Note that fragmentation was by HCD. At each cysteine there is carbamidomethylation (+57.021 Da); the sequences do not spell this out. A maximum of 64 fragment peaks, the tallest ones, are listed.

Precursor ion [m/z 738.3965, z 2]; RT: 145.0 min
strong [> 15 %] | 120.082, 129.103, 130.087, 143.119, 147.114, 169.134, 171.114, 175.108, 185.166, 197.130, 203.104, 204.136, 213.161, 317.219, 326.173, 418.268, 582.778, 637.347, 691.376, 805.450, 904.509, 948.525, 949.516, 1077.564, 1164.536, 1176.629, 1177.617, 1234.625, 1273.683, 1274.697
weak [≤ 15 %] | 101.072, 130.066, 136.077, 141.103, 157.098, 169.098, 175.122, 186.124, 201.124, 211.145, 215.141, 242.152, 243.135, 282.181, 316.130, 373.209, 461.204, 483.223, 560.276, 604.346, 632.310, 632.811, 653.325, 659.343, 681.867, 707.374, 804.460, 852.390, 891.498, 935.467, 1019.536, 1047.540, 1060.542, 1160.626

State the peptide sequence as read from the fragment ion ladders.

Precursor: m/z 738.3965; charge: 2+; neutral mass: 1474.778 Da.

In the y series, reading runs from the C-terminus and begins at water plus a proton (19.018):
y1 147.114: +128.096 = K
y2 204.136: +57.022 = G
y3 317.219: +113.083 = L/I
y4 418.268: +101.049 = T
y5 604.346: +186.078 = W
y6 691.376: +87.030 = S
y7 804.460: +113.084 = L/I
y8 891.498: +87.038 = S
y9 948.525: +57.027 = G
y10 1077.564: +129.039 = E
y11 1176.629: +99.065 = V
y12 1273.683: +97.054 = P
What is left from the last y ion to MH+: 202.10 = possibly T + T

That gives {202.10}PVEGSLSWTLGK; these steps do not settle the rest. L stands for leucine or isoleucine, which have the same mass.

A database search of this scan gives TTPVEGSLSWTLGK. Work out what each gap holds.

The gap of 202.10 is TT, calculated 202.095.
Whole peptide: calculated 1474.767 Da, measured 1474.778.

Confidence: 99%
Matched peaks: 637.35 [y12²⁺], 1077.56 [y10], 948.53 [y9], 204.14 [y2], 130.09 [y1-NH3], 1274.70 [y12 isotope], 175.11 [a2], 203.10 [b2], 326.17 [int. PVE], 1273.68 [y12], 418.27 [y4], 147.11 [y1], 1176.63 [y11], 691.38 [y6], 129.10 [y1-H2O], 317.22 [y3], 891.50 [y8], 604.35 [y5], 804.46 [y7], 186.12 [y2-H2O], 1060.54 [y10-NH3]